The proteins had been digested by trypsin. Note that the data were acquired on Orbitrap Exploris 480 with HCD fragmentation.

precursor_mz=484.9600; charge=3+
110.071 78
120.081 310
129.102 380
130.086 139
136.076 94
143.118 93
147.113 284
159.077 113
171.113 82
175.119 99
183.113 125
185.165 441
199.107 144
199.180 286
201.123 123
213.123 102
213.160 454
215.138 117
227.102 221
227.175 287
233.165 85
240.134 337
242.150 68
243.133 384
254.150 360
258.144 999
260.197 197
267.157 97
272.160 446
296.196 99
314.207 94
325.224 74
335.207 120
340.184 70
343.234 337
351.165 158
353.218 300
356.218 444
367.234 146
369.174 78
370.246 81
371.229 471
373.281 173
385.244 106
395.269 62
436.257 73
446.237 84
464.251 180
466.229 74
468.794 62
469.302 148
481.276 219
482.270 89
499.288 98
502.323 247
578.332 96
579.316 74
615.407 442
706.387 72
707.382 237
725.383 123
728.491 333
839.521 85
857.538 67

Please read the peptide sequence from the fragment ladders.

For the precursor at m/z 484.9600 in charge state 3+, the neutral mass is 1451.858 Da.

Beginning at water plus a proton (19.018), read the y ions from the C-terminus:
y1 147.113: +128.095 = K
y2 260.197: +113.084 = L/I
y3 373.281: +113.084 = L/I
y4 502.323: +129.042 = E
y5 615.407: +113.084 = L/I
y6 728.491: +113.084 = L/I
y7 857.538: +129.047 = E
Subtract the last y ion from the whole peptide (MH+): 595.33 = a gap of unknown composition

b ions in order from the N-terminus, measured from a proton (1.007):
b2 258.144: +257.137 = perhaps E + K, or R + T (order unknown)
b3 371.229: +113.085 = L/I
b4 499.288: +128.059 = Q
b6 725.383: +226.095 = perhaps E + P (order unknown)

The complement of y 857.538 lies 97.05 from b 499.288: P

Result: [gap 257.137]LQPELLELLK, incomplete where a mass is shown. L is written for L/I.

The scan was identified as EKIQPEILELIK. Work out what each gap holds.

257.137 Da is EK, whose residues add up to 257.138.
The peptide's calculated mass is 1451.860 Da.

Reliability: 0.99
Assigned peaks: 129.102 y(1)-H2O; 130.086 y(1)-NH3; 147.113 y(1); 199.107 int. PE-CO; 199.180 int. IL-CO; 215.138 int. EI-CO; 227.102 int. PE; 227.175 int. IL; 240.134 b(2)-H2O; 242.150 int. IQ; 243.133 int. EI; 258.144 b(2); 260.197 y(2); 340.184 int. PEI; 343.234 a(3); 353.218 b(3)-H2O; 356.218 int. EIL; 370.246 int. KIQ; 371.229 b(3); 373.281 y(3); 468.794 y(8)-H2O++; 469.302 int. ILEL; 481.276 b(4)-H2O; 499.288 b(4); 502.323 y(4); 578.332 b(5)-H2O; 579.316 b(5)-NH3; 615.407 y(5); 725.383 b(6); 728.491 y(6); 839.521 y(7)-H2O; 857.538 y(7)